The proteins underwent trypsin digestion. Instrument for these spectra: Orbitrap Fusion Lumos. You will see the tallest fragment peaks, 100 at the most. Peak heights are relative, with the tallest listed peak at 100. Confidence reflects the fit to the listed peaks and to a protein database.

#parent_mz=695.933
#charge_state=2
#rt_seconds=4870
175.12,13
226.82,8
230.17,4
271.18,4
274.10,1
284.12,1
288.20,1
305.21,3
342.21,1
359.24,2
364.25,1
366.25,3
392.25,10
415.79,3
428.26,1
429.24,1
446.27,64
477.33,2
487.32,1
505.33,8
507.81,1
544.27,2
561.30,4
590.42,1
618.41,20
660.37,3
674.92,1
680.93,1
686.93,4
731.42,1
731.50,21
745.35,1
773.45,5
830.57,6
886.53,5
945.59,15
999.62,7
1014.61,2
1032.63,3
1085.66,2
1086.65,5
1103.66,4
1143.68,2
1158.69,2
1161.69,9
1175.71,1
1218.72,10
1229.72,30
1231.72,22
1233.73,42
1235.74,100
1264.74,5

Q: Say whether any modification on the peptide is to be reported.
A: Yes, namely a TMTpro tag on the N-terminus.

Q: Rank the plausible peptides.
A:
1. [+304.2071]-SLLLVDSALR (99%)

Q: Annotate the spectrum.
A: 175.12: y1; 288.20: y2; 359.24: y3; 446.27: y4; 561.30: y5; 660.37: y6; 773.45: y7; 886.53: y8; 999.62: y9; 392.25: b1; 505.33: b2; 618.41: b3; 731.50: b4; 830.57: b5; 945.59: b6; 1032.63: b7; 1103.66: b8; 271.18: y2-NH3; 342.21: y3-NH3; 428.26: y4-H2O; 429.24: y4-NH3; 544.27: y5-NH3; 487.32: b2-H2O; 1014.61: b7-H2O; 1085.66: b8-H2O; 364.25: a1; 477.33: a2; 590.42: a3; 686.93: prec-H2O 2+; 274.10: DSA internal; 305.21: whole tag

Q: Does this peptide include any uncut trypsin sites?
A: No.

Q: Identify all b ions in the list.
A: b1, b2, b3, b4, b5, b6, b7 and b8.

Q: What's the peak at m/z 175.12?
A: m/z 175.12 represents y1, namely the last residue (R), charge 1+.

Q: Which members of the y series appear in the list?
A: y1, y2, y3, y4, y5, y6, y7, y8 and y9.